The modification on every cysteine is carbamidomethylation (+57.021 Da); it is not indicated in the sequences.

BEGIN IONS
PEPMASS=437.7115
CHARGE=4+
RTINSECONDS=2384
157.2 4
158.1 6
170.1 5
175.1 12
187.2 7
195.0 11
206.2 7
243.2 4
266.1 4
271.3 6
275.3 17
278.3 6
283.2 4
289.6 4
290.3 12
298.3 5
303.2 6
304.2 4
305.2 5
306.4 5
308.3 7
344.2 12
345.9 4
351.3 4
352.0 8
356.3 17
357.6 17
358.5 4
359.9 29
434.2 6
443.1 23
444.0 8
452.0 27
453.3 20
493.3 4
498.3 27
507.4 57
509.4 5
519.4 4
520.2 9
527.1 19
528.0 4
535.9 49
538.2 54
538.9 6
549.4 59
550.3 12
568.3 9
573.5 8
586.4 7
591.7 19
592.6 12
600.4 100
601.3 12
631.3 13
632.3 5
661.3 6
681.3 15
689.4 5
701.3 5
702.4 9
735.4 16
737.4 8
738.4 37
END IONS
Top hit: HHHEVASSQGEINFR
Estimated confidence: 99%
PTMs: none | Chemical formula: C74H110N26O24 | Precursor mass error: -1.0 ppm | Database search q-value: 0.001 | Stretches of unproven order: H3-A6, S7-Q9, I12-F14
Peak labels: 157.2 [y1-H2O]; 158.1 [y1-NH3]; 175.1 [y1]; 275.3 [b2 or y4 2+]; 356.3 [b6 2+]; 498.3 [b9-H2O 2+]; 507.4 [b9 2+]; 535.9 [b10 2+]; 549.4 [y4]; 550.3 [y4 iso1]; 600.4 [b11 2+]; 735.4 [y6]; 737.4 [y13 2+]

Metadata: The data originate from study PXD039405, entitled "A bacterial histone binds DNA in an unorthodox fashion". Recorded for this sample: organism: Bdellovibrio bacteriovorus; material: cells; extract: sucrose gradient top fraction (soluble cytosolic proteins); method: LTQ Orbitrap Velos, CID, 120 min stepped gradient. Digest: trypsin. Dissociation method: CID. Fragment m/z values are accurate only to about 0.5.